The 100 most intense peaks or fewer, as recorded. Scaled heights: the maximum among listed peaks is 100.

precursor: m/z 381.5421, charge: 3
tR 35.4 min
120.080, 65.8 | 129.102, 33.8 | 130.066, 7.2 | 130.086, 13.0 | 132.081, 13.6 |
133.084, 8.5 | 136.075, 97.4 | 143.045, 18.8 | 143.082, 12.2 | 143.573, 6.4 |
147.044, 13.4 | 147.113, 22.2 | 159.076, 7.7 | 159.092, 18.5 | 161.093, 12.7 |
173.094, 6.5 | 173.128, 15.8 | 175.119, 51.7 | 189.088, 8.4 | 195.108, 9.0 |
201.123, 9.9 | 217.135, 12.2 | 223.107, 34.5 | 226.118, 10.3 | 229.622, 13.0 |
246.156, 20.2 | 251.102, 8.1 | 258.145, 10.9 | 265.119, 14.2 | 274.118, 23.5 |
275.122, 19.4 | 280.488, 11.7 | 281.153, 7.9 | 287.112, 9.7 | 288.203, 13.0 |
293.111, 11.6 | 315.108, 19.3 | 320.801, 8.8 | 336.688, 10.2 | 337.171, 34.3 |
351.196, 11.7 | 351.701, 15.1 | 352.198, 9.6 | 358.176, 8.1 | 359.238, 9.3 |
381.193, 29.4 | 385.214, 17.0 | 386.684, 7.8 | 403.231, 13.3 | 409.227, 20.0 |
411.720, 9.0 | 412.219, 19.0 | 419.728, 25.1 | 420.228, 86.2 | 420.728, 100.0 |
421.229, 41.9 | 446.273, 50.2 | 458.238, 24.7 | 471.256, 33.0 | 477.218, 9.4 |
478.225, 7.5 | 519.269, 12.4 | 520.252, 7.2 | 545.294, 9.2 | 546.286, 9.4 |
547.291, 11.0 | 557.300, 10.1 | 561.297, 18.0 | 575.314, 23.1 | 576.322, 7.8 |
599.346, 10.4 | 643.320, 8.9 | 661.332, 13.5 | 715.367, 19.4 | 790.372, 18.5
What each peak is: 175.119 is y1 +R | 288.203 is y2 +L | 359.238 is y3 +A | 446.273 is y4 +S | 575.314 is y5 +E | 336.688 is y6++ +P | 358.176 is b3 +NKD | 471.256 is b4 +L | 557.300 is y5-H2O | 226.118 is b2-NH3 | 576.322 is y5 isotope
Ranking:
- NKDLPESALR - 0.99
Mods: none
Molecular formula: C48H83N15O17
Source protein: Bifunctional purine biosynthesis protein ATIC (Atic, G3I1V4)
Location: 407-416
Protein's organism: Cricetulus griseus
Order not shown by the fragments: N1-D3

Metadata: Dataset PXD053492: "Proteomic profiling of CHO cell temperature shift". Organism(s): Cricetulus griseus. The sample: strain: CHO-K1 (monoclonal antibody producing); material: cells; medium: SFM-II; treatment: 37 °C (no shift). Digestion: trypsin. The mass spectrometer used was Orbitrap Eclipse, with HCD as the fragmentation method.